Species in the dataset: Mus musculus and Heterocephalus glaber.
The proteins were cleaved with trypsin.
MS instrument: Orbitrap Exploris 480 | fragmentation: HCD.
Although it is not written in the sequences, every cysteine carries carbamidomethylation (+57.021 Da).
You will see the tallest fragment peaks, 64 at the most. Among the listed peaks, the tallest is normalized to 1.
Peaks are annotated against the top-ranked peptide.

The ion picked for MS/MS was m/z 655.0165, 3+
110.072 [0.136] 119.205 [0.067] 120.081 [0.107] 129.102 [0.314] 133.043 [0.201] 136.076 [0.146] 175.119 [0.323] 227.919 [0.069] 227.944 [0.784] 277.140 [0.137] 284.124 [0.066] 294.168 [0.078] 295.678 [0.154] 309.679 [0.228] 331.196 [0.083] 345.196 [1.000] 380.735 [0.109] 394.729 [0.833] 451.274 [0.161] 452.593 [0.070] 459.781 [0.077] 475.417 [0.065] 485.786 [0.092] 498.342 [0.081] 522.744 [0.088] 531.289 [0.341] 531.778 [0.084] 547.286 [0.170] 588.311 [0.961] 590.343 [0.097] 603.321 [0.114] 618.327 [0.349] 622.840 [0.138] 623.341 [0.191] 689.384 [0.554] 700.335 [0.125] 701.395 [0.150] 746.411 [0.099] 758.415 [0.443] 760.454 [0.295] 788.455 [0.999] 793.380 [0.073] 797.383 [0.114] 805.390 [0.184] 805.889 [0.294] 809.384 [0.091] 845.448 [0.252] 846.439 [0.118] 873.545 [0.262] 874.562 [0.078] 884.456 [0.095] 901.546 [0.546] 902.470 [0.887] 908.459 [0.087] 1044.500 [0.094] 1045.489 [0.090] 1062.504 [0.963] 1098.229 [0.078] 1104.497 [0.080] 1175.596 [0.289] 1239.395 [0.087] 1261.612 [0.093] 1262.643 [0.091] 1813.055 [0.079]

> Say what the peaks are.
345.20 is b6++ | 788.46 is b7+ | 1062.50 is y11+ | 588.31 is y6+ | 902.47 is y10+ | 394.73 is b7++ | 689.38 is b6+ | 901.55 is b8+ | 758.42 is y8+ | 531.29 is y5+ | 175.12 is y1+ | 760.45 is a7+ | 1175.60 is y12+ | 873.55 is a8+ | 845.45 is y9+ | 309.68 is b5++ | 133.04 is C(cam) immonium | 451.27 is b8++ | 701.40 is y7+ | 277.14 is b2-NH3+ | 110.07 is H immonium | 603.32 is b11++ | 884.46 is y10-H2O+ | 1044.50 is y11-H2O+ | 1262.64 is b12+ | 522.74 is y11-H2O++ | 294.17 is b2+

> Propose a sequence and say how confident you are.
HRPQVAVICGSGLGGLADR
Estimated confidence: 99%
Close rivals: nothing close